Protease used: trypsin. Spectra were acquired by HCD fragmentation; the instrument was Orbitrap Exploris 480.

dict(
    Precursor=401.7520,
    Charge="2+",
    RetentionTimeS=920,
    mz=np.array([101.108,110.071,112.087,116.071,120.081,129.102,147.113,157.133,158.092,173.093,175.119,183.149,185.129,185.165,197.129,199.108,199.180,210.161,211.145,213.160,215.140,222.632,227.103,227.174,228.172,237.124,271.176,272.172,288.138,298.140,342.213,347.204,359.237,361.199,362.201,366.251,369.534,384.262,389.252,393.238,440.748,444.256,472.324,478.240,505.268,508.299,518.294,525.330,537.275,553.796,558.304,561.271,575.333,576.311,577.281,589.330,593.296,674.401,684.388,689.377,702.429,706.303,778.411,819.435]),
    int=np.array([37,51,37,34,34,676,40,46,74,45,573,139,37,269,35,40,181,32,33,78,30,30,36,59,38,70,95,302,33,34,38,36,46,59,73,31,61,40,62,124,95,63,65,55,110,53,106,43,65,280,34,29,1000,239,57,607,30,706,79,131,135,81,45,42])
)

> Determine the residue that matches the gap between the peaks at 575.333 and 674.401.
Peak-to-peak difference 99.068; matches valine (V), residue mass 99.068.

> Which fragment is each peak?
- 175.119: y(1) +R
- 359.237: y(3) +AL
- 472.324: y(4) +L
- 575.333: y(5) +C
- 674.401: y(6) +V
- 228.172: b(2) +KV
- 444.256: b(4) +CL
- 222.632: b(4)^2+
- 158.092: y(1)-NH3
- 271.176: y(2)-NH3
- 342.213: y(3)-NH3
- 558.304: y(5)-NH3
- 210.161: b(2)-H2O
- 211.145: b(2)-NH3
- 101.108: a(1)
- 393.238: precursor-NH3^2+
- 288.138: internal CLA
- 112.087: imm R-NH3

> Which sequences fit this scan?
- KVCLALR (prob. 0.99)

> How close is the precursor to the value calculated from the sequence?
Expected m/z 401.7520; deviation 0.0 ppm.